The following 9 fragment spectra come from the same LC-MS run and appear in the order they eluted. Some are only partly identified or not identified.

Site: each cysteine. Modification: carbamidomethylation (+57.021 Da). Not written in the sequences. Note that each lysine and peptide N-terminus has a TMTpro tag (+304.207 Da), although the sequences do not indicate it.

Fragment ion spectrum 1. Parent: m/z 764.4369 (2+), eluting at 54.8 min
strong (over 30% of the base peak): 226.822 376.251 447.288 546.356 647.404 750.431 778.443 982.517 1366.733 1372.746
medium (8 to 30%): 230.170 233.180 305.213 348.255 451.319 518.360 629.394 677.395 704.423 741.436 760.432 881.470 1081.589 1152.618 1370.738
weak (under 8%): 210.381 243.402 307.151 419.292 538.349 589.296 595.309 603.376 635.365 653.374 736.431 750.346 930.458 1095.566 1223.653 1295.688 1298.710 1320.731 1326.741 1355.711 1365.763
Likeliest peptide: AAVTMPS(fo)SK
Estimated confidence: 0.85
PTMs: formylation on S7; Precursor error: -2.0 ppm; Bond coverage: 8 of 8; Stretches of unproven order: none
Annotated peaks: y1 451.319 | y2 538.349 | y3 653.374 | y4 750.431 | y5 881.470 | y6 982.517 | y7 1081.589 | y8 1152.618 | b1 376.251 | b2 447.288 | b3 546.356 | b4 647.404 | b5 778.443 | y3-18 635.365 | b4-18 629.394 | b5-18 760.432 | a1 348.255 | a2 419.292 | a3 518.360 | intact tag 305.213

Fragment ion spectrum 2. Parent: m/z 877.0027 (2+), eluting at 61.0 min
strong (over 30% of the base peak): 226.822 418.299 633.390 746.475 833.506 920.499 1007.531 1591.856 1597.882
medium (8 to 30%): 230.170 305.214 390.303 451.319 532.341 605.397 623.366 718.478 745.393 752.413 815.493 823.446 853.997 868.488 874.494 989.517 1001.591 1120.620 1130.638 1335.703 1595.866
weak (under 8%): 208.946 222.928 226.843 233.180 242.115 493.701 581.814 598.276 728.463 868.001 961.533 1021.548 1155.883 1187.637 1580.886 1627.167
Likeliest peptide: LNTLSPAEGS(fo)K
Estimated confidence: 0.90
PTMs: formylation on S10; Precursor error: -0.3 ppm; Bond coverage: 9 of 10; Stretches of unproven order: G9-S10
Annotated peaks: y1 451.319 | y3 623.366 | y4 752.413 | y5 823.446 | y6 920.499 | y7 1007.531 | y8 1120.620 | y10 1335.703 | b1 418.299 | b2 532.341 | b3 633.390 | b4 746.475 | b5 833.506 | b7 1001.591 | b8 1130.638 | y7-18 989.517 | b4-18 728.463 | b5-18 815.493 | a1 390.303 | a3 605.397 | a4 718.478 | precursor-18^2 868.001 | precursor-17^2 868.488 | intact tag 305.214

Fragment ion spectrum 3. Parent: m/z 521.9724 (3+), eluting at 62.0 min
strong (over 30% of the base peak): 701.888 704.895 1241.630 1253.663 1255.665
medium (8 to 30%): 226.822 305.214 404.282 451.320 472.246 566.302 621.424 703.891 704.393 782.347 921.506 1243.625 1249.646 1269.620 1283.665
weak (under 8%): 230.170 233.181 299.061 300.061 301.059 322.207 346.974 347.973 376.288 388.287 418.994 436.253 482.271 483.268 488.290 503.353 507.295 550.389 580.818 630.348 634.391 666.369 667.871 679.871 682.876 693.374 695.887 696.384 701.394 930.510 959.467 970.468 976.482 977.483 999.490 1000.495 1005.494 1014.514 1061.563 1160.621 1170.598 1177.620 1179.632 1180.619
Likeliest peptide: VVMTADAVK and a sodium ion in place of a proton (+21.982 Da), position not fixed by the fragments
Estimated confidence: 0.40
Annotated peaks: y1 451.320 | y2 550.389 | y3 621.424 | y6 930.510 | y7 1061.563 | y8 1160.621 | y8^2 580.818 | b1 404.282 | b2 503.353 | b3 634.391 | b7 1014.514 | a1 376.288 | intact tag 305.214

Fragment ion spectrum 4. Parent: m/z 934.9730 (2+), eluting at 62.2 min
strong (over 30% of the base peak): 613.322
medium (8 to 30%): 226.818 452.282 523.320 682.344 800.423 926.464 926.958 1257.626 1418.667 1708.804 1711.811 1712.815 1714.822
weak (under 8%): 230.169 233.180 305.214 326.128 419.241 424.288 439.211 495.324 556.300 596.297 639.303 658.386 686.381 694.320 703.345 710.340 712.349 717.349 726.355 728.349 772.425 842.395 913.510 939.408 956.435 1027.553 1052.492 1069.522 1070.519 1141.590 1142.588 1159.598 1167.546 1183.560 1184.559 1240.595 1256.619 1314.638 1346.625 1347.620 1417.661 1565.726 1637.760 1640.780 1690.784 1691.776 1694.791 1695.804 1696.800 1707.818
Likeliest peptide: FAYNINNN(deam)GHMLR
Estimated confidence: 0.99
PTMs: deamidation on N8; Precursor error: -0.5 ppm; Bond coverage: 10 of 12; Stretches of unproven order: M11-R13
Annotated peaks: y3 419.241 | y4 556.300 | y5 613.322 | y6 728.349 | y7 842.395 | y8 956.435 | y9 1069.522 | y10 1183.560 | y11 1346.625 | y12 1417.661 | b1 452.282 | b2 523.320 | b3 686.381 | b4 800.423 | b5 913.510 | b6 1027.553 | b7 1141.590 | b8 1256.619 | y5-17 596.297 | y8-17 939.408 | y9-17 1052.492 | a1 424.288 | a2 495.324 | a3 658.386 | a4 772.425 | precursor-17^2 926.464 | GHM internal 326.128 | GHML internal 439.211 | intact tag 305.214 | precursor-17^2 M+1 926.958 | y10 M+1 1184.559

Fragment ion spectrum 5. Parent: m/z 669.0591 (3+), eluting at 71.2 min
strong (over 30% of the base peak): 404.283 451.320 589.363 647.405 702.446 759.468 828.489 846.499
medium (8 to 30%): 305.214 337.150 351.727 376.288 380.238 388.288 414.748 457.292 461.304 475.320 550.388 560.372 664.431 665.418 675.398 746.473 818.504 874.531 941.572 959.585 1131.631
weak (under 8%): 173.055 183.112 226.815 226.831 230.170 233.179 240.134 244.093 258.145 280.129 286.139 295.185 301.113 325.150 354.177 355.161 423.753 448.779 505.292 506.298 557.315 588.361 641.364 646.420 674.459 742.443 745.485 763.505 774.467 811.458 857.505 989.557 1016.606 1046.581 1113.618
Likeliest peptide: unknown

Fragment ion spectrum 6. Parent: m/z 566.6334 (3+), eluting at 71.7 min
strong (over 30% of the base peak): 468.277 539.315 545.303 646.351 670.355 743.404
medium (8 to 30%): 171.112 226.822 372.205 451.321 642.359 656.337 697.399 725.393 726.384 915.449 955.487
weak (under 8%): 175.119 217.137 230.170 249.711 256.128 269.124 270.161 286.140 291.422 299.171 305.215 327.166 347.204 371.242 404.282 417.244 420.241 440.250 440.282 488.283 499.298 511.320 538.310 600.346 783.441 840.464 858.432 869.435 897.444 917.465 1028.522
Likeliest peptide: YAMIGDPTGALT(fo)R
Estimated confidence: 0.85
PTMs: formylation on T12; Precursor error: +0.3 ppm; Bond coverage: 11 of 12; Stretches of unproven order: L11-T12
Annotated peaks: y1 175.119 | y3 417.244 | y4 488.283 | y5 545.303 | y6 646.351 | y7 743.404 | y7^2 372.205 | y8 858.432 | y9 915.449 | b1 468.277 | b2 539.315 | b3 670.355 | b4 783.441 | b5 840.464 | b6 955.487 | y7-18 725.393 | y7-17 726.384 | y9-18 897.444 | a1 440.282 | a2 511.320 | a3 642.359 | IG internal 171.112 | PTG internal 256.128 | IGD internal 286.140 | PTGA internal 327.166 | PTGAL internal 440.250 | intact tag 305.215

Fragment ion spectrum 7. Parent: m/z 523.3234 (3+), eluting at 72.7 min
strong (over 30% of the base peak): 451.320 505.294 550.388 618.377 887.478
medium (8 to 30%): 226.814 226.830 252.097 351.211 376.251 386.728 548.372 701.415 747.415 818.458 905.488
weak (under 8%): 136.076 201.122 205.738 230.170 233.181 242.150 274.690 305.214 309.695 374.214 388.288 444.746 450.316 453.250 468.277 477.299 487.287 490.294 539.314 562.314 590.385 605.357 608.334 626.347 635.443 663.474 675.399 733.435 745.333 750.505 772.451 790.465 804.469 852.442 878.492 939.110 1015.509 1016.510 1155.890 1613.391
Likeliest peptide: AEIT(fo)ASLVK
Estimated confidence: 0.90
PTMs: formylation on T4; Precursor error: +0.4 ppm; Bond coverage: 8 of 8; Stretches of unproven order: none
Annotated peaks: y1 451.320 | y2 550.388 | y3 663.474 | y4 750.505 | b1 376.251 | b2 505.294 | b3 618.377 | b4 747.415 | b5 818.458 | b6 905.488 | b2-18 487.287 | b6-18 887.478 | a2 477.299 | a3 590.385 | a5 790.465 | SL internal 201.122 | intact tag 305.214

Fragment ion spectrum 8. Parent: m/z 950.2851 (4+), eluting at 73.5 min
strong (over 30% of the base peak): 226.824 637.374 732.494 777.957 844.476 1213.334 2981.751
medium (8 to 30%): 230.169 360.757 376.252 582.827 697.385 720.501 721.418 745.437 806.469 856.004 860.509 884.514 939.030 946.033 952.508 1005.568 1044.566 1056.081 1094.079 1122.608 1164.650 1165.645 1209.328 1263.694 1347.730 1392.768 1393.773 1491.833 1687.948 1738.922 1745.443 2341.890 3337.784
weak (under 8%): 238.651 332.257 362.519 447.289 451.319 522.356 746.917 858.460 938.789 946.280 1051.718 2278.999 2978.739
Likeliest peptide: AAYSSGKPAIGVGAGNTPVVIDET(fo)ADIKR
Estimated confidence: 0.85
PTMs: formylation on T24; Precursor error: -0.8 ppm; Bond coverage: 15 of 28; Stretches of unproven order: Y3-S4, S5-K7, P8-A9, A14-N16, P18-V19, I21-D22, E23-D26, I27-R29
Annotated peaks: y3 720.501 | y3^2 360.757 | y7 1164.650 | y7^2 582.827 | y9 1392.768 | y10 1491.833 | y12 1687.948 | y12^2 844.476 | y17^2 1044.566 | y19^2 1122.608 | b1 376.252 | b2 447.289 | b4 697.385 | b7^2 637.374 | b9^2 721.418 | b10^2 777.957 | b11^2 806.469 | b12^2 856.004 | b13^2 884.514 | b16^2 1005.568 | b17^2 1056.081 | precursor-17^4 946.033 | precursor-17^4 M+1 946.280 | y7 M+1 1165.645 | y9 M+1 1393.773

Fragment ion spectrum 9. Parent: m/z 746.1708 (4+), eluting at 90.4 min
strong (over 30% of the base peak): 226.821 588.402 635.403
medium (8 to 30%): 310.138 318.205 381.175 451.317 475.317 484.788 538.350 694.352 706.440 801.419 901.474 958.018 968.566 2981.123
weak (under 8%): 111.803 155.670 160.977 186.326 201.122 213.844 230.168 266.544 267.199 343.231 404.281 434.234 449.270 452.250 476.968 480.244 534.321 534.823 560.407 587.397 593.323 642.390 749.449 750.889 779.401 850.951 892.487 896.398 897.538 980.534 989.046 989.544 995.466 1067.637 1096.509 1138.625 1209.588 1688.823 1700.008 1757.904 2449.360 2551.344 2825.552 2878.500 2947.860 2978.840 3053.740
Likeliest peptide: VALPPDAVLTVTLSDASLADAPSK, carrying a sodium ion in place of a proton (+21.982 Da) at an undetermined site
Estimated confidence: 0.90
Annotated peaks: y1 451.317 | y2 538.350 | y3 635.403 | y3^2 318.205 | y4 706.440 | y9^2 593.323 | y11^2 694.352 | y12^2 750.889 | y13^2 801.419 | y14^2 850.951 | y15^2 901.474 | y16^2 958.018 | b1 404.281 | b2 475.317 | b3 588.402 | b6 897.538 | b7 968.566 | b8 1067.637 | a3 560.407 | TV internal 201.122 | PPD internal 310.138 | PPDA internal 381.175 | PPDAV internal 480.244

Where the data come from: Protein cleavage by trypsin. The instrument used was Orbitrap Fusion Lumos.